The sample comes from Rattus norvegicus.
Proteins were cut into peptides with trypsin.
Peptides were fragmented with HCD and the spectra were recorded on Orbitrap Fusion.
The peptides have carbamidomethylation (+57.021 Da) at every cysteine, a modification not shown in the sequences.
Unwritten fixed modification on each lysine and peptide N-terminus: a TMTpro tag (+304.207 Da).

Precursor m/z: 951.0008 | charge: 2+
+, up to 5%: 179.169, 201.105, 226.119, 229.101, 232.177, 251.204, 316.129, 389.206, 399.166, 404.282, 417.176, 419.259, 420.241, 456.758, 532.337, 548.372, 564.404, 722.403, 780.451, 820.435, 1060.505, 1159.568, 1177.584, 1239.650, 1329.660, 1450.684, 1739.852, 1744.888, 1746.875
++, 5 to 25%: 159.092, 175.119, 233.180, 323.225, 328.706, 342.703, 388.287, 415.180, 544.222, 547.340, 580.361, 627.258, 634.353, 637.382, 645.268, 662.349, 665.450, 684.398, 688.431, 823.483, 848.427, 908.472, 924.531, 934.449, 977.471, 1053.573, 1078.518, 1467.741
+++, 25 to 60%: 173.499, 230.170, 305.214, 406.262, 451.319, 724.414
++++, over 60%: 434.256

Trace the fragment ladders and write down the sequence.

For precursor m/z 951.0008 and charge 2+: neutral mass 1899.987 Da.

Start at 19.018 (water plus a proton) and follow the y series from the C-terminus:
y1 451.319: +432.301 = K(+304.21)
y2 580.361: +129.042 = E
y3 637.382: +57.021 = G
y4 724.414: +87.032 = S
y5 823.483: +99.069 = V
y6 924.531: +101.048 = T
y7 1053.573: +129.042 = E
y8 1239.650: +186.077 = W
y10 1467.741: +228.091 = a gap consistent with M + P, or N + N
Intact peptide (MH+) less the final y ion: 433.25 = E with the terminal +304.21

b series read N-terminus first; origin at a proton (1.007):
b1 434.256: +433.249 = E with the terminal +304.21
b3 662.349: +228.093 = a gap consistent with D + L/I, or E + V, or M + P, or N + N
b4 848.427: +186.078 = W
b5 977.471: +129.044 = E
b6 1078.518: +101.047 = T
b7 1177.584: +99.066 = V
b? 1450.684: +273.100 = a gap consistent with C(+57.02) + L/I, or S + W
Delta (MH+ - H2O - last b): 432.30 = K(+304.21)

These singly charged ions give only part of the sequence: E[228.093 Da]WETVSGEK.

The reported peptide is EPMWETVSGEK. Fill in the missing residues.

228.093: PM, 228.093 by calculation
Peptide mass: 1899.990 Da (calculated).

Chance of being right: 0.99
Peaks accounted for: 451.319 y1 +K; 580.361 y2 +E; 637.382 y3 +G; 724.414 y4 +S; 823.483 y5 +V; 924.531 y6 +T; 1053.573 y7 +E; 1239.650 y8 +W; 1467.741 y10 +PM; 434.256 b1 +E; 662.349 b3 +PM; 848.427 b4 +W; 977.471 b5 +E; 1078.518 b6 +T; 1177.584 b7 +V; 1450.684 b10 +SGE; 1060.505 b6-H2O; 1159.568 b7-H2O; 406.262 a1; 634.353 a3; 820.435 a4; 201.105 int PM-CO; 229.101 int PM; 316.129 int WE; 399.166 int WET-H2O; 415.180 int PMW; 417.176 int WET; 544.222 int PMWE; 645.268 int PMWET; 159.092 imm. W; 305.214 cleaved tag